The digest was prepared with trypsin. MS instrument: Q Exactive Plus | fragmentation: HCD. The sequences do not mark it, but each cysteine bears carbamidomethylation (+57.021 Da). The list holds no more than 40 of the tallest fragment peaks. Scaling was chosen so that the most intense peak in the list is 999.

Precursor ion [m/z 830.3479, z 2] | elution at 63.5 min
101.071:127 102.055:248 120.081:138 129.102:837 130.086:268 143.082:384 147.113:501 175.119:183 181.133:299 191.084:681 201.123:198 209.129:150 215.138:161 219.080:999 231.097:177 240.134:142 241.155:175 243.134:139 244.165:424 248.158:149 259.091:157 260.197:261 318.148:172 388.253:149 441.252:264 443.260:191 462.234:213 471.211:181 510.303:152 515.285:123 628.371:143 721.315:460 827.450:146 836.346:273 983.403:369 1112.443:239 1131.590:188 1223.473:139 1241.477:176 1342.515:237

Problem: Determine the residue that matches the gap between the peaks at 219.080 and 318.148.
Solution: Subtraction gives 99.068, which matches the residue mass of valine (V) (99.068).

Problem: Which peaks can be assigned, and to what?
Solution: 147.11: y1 +K | 462.23: y3 +WE | 721.32: y6 +GSD | 836.35: y7 +N[+0.9840] | 983.40: y8 +F | 1112.44: y9 +E | 219.08: b2 +SM | 318.15: b3 +V | 129.10: y1-H2O | 130.09: y1-NH3 | 1223.47: y10-H2O | 191.08: a2 | 201.12: VT internal | 231.10: TE internal | 259.09: EE internal | 102.06: imm(E) | 120.08: imm(F)

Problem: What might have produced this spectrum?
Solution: {"SMVTEEFN[+0.9840]GSDWEK": 0.99}

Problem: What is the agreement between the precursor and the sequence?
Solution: The m/z should be 830.3458 in theory, so the error is +2.5 ppm.

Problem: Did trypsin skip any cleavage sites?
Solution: No.